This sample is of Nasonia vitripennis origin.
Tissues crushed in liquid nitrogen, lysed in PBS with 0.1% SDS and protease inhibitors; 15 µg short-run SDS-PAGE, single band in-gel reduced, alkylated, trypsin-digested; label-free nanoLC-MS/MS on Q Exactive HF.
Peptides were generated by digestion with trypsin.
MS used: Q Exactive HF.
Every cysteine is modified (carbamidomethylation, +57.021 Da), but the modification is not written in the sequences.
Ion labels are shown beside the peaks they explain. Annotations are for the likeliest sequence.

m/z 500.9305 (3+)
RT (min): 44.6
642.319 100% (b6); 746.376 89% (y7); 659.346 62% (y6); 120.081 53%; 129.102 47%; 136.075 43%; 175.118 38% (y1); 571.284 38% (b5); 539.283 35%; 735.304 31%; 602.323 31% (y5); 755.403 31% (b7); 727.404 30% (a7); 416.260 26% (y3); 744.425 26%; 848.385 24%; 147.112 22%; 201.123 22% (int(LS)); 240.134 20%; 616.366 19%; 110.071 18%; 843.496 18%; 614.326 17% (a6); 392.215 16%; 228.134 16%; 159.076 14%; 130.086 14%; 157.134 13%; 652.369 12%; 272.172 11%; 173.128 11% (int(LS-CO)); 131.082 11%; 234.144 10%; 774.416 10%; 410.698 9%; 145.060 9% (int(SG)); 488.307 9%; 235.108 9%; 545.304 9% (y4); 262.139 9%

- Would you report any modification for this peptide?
  No, none to report.

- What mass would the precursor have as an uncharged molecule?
  1499.770 Da [(m/z − 1.00728) × 3].

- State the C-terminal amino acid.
  Arginine, R.

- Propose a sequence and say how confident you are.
  DRGIEALSGGELQR - 0.99

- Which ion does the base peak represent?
  The m/z 642.319 peak is b6, meaning the first 6 residues (DRGIEA), charge 1+.

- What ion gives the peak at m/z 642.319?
  You are looking at b6 at m/z 642.319, which corresponds to the first 6 residues (DRGIEA), charge 1+.

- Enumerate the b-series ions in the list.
  b5, b6 and b7.